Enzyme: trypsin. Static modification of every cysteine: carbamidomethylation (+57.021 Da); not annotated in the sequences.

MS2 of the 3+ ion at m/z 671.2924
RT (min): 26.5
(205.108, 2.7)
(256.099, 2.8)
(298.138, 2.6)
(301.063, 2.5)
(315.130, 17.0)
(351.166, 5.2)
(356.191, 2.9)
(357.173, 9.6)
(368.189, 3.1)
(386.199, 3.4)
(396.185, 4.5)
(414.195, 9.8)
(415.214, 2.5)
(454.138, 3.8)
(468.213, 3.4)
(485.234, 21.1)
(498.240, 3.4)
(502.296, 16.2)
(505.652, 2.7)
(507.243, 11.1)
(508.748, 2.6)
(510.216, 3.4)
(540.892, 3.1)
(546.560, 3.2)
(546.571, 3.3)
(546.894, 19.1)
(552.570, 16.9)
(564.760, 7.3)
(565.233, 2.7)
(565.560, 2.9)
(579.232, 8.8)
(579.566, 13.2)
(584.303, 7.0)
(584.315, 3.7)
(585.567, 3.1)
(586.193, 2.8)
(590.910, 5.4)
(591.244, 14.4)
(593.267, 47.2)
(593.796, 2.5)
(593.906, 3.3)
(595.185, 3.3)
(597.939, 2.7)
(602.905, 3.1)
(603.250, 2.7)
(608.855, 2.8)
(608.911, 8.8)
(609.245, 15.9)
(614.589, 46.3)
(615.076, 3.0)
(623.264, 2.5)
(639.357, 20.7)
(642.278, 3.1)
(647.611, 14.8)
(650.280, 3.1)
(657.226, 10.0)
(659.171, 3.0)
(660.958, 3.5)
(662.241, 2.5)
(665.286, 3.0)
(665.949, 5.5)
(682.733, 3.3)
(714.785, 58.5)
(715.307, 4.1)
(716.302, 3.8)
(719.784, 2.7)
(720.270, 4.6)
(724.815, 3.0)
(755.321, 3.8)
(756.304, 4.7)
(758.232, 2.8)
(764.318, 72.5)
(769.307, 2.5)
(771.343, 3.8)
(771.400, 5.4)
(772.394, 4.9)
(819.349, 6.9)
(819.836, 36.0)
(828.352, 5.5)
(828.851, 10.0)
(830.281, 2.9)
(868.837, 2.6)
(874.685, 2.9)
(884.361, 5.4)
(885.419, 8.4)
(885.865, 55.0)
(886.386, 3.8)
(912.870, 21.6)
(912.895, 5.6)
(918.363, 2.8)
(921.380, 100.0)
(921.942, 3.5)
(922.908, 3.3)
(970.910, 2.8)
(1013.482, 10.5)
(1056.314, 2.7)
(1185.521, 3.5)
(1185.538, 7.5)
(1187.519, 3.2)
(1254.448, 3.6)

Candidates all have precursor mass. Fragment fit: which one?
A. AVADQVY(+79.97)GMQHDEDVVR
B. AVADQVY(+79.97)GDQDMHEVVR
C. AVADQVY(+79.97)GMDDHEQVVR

The peptide is AVADQVY(+79.97)GDQDMHEVVR (B).

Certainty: 0.99
Fragment annotation:
315.13,ADQ internal
357.17,b4
414.20,VADQ internal
468.21,b5-NH3
485.23,b5
498.24,y8-H2O^2
502.30,y4
507.24,y8^2
564.76,y9^2
584.30,b6
586.19,DQVY(+79.97) internal
590.91,y14^3
593.27,y10^2
614.59,y15^3
639.36,y5
647.61,y16^3
665.29,prec-H2O^3
714.79,y11^2
755.32,y12-H2O^2
764.32,y12^2
819.35,y13-H2O^2
819.84,y13-NH3^2
828.35,y13^2
828.85,y13^2+i
884.36,b8
885.42,y7
885.87,y14^2
912.87,y15-NH3^2
921.38,y15^2
970.91,y16^2
1013.48,y8
1185.54,y10